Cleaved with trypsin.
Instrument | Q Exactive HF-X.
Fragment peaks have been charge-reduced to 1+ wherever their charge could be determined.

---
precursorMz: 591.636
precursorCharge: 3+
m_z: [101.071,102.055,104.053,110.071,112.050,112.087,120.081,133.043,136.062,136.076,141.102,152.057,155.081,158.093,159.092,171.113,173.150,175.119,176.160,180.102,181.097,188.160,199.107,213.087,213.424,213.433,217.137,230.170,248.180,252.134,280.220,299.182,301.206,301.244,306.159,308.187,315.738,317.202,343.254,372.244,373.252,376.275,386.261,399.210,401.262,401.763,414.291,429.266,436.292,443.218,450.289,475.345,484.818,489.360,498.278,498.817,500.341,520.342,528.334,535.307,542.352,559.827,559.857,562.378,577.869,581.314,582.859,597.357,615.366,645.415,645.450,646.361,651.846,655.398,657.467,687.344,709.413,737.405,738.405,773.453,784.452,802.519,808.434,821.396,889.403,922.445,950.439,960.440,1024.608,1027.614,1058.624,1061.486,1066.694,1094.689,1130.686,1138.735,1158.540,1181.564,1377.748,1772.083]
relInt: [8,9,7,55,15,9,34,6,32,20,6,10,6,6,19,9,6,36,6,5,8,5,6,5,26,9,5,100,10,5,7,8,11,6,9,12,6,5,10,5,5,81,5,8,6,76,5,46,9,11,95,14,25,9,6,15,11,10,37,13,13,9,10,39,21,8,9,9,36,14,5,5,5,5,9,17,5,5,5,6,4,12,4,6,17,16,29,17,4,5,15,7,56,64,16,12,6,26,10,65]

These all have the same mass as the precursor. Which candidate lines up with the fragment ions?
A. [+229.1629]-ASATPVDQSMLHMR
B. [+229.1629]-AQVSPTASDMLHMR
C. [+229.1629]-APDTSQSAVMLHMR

[+229.1629]-AQVSPTASDMLHMR (B). Matched b and y ions stand at 5 for A, 12 for B and 5 for C.

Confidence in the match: confident, 99%
Interpreted peaks:
immonium Q 101.071
immonium M 104.053
immonium H 110.071
immonium R-NH3 112.087
y1-NH3+ 158.093
y1+ 175.119
tag ion 230.170
b1+ 301.206
y2+ 306.159
b2+ 429.266
y3+ 443.218
a3+ 500.341
b3+ 528.334
b4-H2O+ 597.357
b4+ 615.366
y5+ 687.344
y7+ 889.403
y8+ 960.440
y9+ 1061.486
y10+ 1158.540